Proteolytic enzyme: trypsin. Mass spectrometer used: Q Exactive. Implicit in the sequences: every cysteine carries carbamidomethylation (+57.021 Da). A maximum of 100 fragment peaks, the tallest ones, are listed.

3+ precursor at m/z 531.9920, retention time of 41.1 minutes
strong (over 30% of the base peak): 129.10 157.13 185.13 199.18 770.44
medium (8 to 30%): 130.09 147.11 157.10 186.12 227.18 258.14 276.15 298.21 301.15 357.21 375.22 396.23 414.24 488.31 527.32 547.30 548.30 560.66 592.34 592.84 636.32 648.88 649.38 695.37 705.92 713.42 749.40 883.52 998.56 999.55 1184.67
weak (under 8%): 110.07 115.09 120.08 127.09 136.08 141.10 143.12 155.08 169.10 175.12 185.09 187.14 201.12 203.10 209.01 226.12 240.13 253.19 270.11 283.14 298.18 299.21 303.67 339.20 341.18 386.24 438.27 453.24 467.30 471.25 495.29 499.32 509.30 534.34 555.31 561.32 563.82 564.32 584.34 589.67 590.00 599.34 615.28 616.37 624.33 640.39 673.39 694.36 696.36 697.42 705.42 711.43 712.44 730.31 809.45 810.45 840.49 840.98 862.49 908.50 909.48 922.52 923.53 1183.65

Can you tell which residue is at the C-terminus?
It is lysine (K).

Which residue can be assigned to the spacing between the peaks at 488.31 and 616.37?
The distance between the peaks is 128.06, which fits the residue mass of glutamine (Q), 128.06.

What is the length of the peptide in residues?
15 amino acid residues.

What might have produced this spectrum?
ALLLGKDIGPQIVEK
Probability: 99%

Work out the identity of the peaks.
* 157.13 = a2
* 129.10 = y1-H2O
* 185.13 = b2
* 770.44 = y7
* 199.18 = int. LL-CO
* 186.12 = int. GK
* 999.55 = y9 isotope
* 998.56 = y9
* 298.21 = b3
* 147.11 = y1
* 414.24 = int. LGKD
* 883.52 = y8
* 276.15 = y2
* 375.22 = y3
* 713.42 = y6
* 227.18 = int. LL
* 258.14 = y2-H2O
* 592.34 = y11++
* 130.09 = y1-NH3
* 301.15 = int. GKD
* 648.88 = y12++
* 357.21 = y6++
* 488.31 = y4
* 226.12 = int. PQ
* 283.14 = int. GPQ
* 564.32 = y10++ isotope
* 127.09 = int. GP-CO
* 563.82 = y10++
* 1183.65 = y11
* 705.42 = y13++
* 339.20 = int. PQI
* 616.37 = y5
* 711.43 = b7
* 555.31 = y10-NH3++
* 155.08 = int. GP
* 599.34 = y5-NH3
* 438.27 = int. PQIV

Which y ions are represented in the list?
y1, y2, y3, y4, y5, y6, y7, y8, y9, y10, y11, y12 and y13.

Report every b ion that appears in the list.
b2, b3 and b7.

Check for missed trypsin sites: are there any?
1 found, after K6.

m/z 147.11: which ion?
That's y1 at m/z 147.11, in other words the last residue (K), charge 1+.